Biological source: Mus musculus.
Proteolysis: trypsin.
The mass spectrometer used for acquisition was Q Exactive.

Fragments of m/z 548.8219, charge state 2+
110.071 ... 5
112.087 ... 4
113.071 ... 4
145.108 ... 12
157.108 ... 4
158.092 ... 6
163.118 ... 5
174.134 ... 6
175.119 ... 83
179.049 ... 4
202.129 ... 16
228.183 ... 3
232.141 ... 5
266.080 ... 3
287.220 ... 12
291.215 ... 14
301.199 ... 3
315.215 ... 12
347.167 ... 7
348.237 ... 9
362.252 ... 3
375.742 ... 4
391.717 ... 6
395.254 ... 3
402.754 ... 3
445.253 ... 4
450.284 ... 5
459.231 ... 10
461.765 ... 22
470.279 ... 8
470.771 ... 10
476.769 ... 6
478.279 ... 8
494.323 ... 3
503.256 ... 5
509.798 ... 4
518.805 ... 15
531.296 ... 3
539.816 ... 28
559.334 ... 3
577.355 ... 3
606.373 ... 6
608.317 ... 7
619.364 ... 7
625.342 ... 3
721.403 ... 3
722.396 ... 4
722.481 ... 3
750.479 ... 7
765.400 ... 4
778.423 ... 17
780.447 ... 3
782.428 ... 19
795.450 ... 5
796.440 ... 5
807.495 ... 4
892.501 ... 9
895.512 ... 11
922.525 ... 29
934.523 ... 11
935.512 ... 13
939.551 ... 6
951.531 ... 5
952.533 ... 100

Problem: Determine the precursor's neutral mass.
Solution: It is 1095.629 Da, since (m/z − 1.00728) × 2 gives that value.

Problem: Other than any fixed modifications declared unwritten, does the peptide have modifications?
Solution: Yes: an iTRAQ 4-plex tag on the N-terminus and an iTRAQ 4-plex tag on K4.

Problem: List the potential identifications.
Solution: [iTRAQ4plex]-GIYK[iTRAQ4plex]GDR
Confidence in the match: 0.99

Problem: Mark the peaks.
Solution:
112.09 → imm. R-17
145.11 → intact tag
157.11 → y1-18
158.09 → y1-17
174.13 → a1
175.12 → y1
202.13 → b1
287.22 → a2
315.22 → b2
347.17 → y3
375.74 → b4^2
391.72 → y5^2
445.25 → K[iTRAQ4plex]GD internal
450.28 → a3
461.77 → b6^2
478.28 → b3
539.82 → prec-18^2
606.37 → IYK[iTRAQ4plex]G internal
608.32 → YK[iTRAQ4plex]GD internal
619.36 → y4
722.48 → a4
750.48 → b4
765.40 → y5-17
782.43 → y5
807.50 → b5
895.51 → y6
922.53 → b6

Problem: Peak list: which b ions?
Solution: b1, b2, b3, b4, b5 and b6.